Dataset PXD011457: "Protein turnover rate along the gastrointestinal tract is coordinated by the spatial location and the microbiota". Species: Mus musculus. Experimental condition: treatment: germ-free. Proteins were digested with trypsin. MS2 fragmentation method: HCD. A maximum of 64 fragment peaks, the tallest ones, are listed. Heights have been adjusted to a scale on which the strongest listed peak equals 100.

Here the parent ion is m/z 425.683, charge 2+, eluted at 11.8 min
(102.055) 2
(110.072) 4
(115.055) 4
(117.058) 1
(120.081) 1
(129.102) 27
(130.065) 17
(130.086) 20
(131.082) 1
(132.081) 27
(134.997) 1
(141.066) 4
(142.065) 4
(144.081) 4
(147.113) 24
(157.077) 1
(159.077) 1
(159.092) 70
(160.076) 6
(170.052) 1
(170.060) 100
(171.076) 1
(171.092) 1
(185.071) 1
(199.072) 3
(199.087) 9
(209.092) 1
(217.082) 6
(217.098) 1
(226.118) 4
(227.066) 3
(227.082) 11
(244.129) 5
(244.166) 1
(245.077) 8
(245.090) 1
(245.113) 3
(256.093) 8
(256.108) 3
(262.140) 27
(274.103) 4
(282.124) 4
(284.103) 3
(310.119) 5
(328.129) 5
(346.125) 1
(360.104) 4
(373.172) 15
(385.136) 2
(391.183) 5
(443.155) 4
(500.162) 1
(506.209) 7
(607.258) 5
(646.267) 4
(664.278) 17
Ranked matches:
1) WGTDEDK (secure)
PTMs: none
Calculated monoisotopic mass: 849.3505 Da
Bond coverage: 6 of 6
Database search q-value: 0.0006
Residues the ladder does not order: none
Fragment ions: 159.092: immonium W | 129.102: y1-H2O | 262.140: y2 | 147.113: y1 | 130.086: y1-NH3 | 664.278: y6 | 373.172: y3-H2O | 256.093: int GTD-H2O | 506.209: y4 | 391.183: y3 | 607.258: y5 | 244.129: y2-H2O | 274.103: int GTD | 646.267: y6-H2O | 360.104: int DED | 245.113: y2-NH3 | 102.055: immonium E | 346.125: int TDE